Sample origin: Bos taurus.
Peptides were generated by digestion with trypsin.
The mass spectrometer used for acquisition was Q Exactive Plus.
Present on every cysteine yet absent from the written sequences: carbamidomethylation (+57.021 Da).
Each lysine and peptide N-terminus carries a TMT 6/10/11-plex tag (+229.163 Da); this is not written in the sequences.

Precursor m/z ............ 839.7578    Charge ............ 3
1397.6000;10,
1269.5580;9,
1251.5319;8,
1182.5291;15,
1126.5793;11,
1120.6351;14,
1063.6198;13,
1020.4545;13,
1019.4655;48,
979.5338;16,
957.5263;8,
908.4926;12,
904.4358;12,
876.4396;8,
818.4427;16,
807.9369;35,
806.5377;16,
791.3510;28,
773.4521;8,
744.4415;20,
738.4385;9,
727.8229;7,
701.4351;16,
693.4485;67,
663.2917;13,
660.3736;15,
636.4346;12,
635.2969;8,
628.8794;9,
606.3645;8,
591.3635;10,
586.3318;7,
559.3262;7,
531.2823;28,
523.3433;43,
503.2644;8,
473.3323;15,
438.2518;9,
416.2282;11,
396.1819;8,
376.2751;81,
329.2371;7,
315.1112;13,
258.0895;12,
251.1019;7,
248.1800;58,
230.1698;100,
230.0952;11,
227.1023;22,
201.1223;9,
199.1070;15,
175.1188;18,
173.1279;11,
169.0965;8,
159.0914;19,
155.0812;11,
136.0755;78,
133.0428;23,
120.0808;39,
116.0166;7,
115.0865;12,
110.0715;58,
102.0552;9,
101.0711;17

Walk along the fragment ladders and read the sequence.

Neutral mass 2516.252 Da (precursor m/z 839.7578, 3+).

y series, C-terminal residue first, counted from water plus a proton (19.018):
y1 376.2751: +357.2573 = K(+229.16)
y2 523.3433: +147.0682 = F
y3 636.4346: +113.0913 = L/I
y4 693.4485: +57.0139 = G
y5 806.5377: +113.0892 = L/I
y7 1063.6198: +257.0821 = a gap that fits C(+57.02) + P, or E + Q (order open)
y8 1120.6351: +57.0153 = G
Last y -> MH+ (whole peptide): 1396.62 = residues left unassigned

b series, read from the N-terminus, beginning at a proton (1.007):
b2 416.2282: +415.2209 = a gap that fits A + D, or E + G, after taking off the terminal +229.16 (order open)
b3 503.2644: +87.0362 = S
b4 663.2917: +160.0273 = C(+57.02)
b5 791.3510: +128.0593 = Q
b6 904.4358: +113.0848 = L/I
b7 1019.4655: +115.0297 = D
b8 1182.5291: +163.0636 = Y
b9 1269.5580: +87.0289 = S

Given the precursor mass, the b ion at 1269.5580 and the y ion at 1120.6351 break bonds that are 128.07 apart: Q

Together the steps give [gap 415.2209]SCQLDYSQG[gap 257.0821]LGLFK, with each open stretch written as its mass. Each L may be isoleucine.

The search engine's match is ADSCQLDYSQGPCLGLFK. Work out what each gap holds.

Gap 415.2209 -> (tmt)-AD (415.227)
Gap 257.0821 -> PC(cam) (257.083)
The whole peptide comes to 2516.245 Da, against 2516.252 measured.

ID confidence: high
Matched peaks: 376.2751 (y1); 523.3433 (y2); 636.4346 (y3); 693.4485 (y4); 806.5377 (y5); 1063.6198 (y7); 1120.6351 (y8); 416.2282 (b2); 503.2644 (b3); 663.2917 (b4); 791.3510 (b5); 904.4358 (b6); 1019.4655 (b7); 1182.5291 (b8); 1269.5580 (b9); 635.2969 (a4); 876.4396 (a6); 155.0812 (internal GP); 230.0952 (internal PC-CO); 251.1019 (internal YS); 258.0895 (internal PC); 315.1112 (internal GPC); 101.0711 (imm(Q)); 120.0808 (imm(F)); 133.0428 (imm(C(cam))); 136.0755 (imm(Y)); 230.1698 (tag ion)